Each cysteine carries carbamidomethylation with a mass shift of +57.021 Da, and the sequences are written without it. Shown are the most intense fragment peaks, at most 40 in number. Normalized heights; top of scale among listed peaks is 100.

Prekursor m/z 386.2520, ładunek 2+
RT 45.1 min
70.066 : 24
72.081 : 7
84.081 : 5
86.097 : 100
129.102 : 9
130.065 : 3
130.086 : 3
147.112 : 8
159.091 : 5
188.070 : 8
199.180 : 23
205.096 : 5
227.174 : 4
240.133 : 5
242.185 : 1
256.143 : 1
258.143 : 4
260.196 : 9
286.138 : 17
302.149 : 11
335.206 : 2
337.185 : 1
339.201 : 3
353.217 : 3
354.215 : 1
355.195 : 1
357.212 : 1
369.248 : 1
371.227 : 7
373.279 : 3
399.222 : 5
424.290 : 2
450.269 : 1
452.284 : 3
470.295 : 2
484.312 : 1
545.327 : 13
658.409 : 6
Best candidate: LLGDIIK
Confidence: 98%
Could also be: none in contention
Modifications: none; Elemental formula: C36H66N8O10; Calculated mass: 770.4902 Da; Backbone bonds with an ion: 5 of 6; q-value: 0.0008; Protein: Pyruvate carboxyltransferase domain-containing protein (PTTT1_LOCUS31708, A0A8J9T908); Protein positions: 211-217; Protein's organism: Phaeodactylum tricornutum
Fragment assignments: 84.08 (imm K-NH3), 86.10 (imm L/I), 129.10 (y1-H2O), 130.09 (y1-NH3), 147.11 (y1), 199.18 (a2), 227.17 (b2), 242.19 (y2-H2O), 260.20 (y2), 286.14 (internal-LGD), 371.23 (a4), 373.28 (y3), 399.22 (b4), 470.30 (y4-H2O), 545.33 (y5), 658.41 (y6)

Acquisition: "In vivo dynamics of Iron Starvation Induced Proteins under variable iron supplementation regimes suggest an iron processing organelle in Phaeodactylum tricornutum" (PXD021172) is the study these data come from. The biological source of the sample is Phaeodactylum tricornutum. Experimental condition: material: cells. The proteins had been digested by trypsin. What were the spectra measured on? Q Exactive Plus.